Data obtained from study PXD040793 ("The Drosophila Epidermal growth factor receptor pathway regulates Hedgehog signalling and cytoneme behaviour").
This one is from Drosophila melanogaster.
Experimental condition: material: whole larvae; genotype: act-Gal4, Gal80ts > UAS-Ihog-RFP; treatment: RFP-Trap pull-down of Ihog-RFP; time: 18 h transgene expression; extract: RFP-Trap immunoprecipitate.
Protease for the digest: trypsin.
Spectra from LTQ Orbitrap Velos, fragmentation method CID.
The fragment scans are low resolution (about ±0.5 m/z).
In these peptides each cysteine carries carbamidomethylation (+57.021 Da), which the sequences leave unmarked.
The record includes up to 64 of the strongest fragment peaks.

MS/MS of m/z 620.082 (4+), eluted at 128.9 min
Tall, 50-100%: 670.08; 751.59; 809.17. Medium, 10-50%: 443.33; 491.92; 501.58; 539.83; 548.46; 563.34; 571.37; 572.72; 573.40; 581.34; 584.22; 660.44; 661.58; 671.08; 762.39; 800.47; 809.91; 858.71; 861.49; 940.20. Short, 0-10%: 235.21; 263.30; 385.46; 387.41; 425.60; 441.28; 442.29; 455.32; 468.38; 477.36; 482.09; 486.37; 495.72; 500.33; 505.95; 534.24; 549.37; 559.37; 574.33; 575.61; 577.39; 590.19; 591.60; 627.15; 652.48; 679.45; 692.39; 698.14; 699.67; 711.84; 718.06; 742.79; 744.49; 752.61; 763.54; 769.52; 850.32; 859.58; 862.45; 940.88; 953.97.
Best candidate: GSLEIVYVDYENIVNVVKPGNR, 99%
Chemical formula: C111H177N29O35 | Monoisotopic mass: 2476.2962 Da | Share of listed intensity explained: 61% | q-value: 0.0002 | Species: Drosophila melanogaster
Fragment matches: y8^2 (442.29) | y4 (443.33) | y9^2 (491.92) | b5 (500.33) | y13^3 (501.58) | y10^2 (548.46) | y5 (571.37) | y15^3 (572.72) | b6-H2O (581.34) | y12^2 (670.08) | b7-H2O (744.49) | y13^2 (751.59) | b7 (762.39) | b7 iso1 (763.54) | y7 (769.52) | y14^2 (809.17) | y15^2 (858.71) | b8 (861.49) | b8 iso1 (862.45) | y16^2 (940.20) | b17^2 (953.97)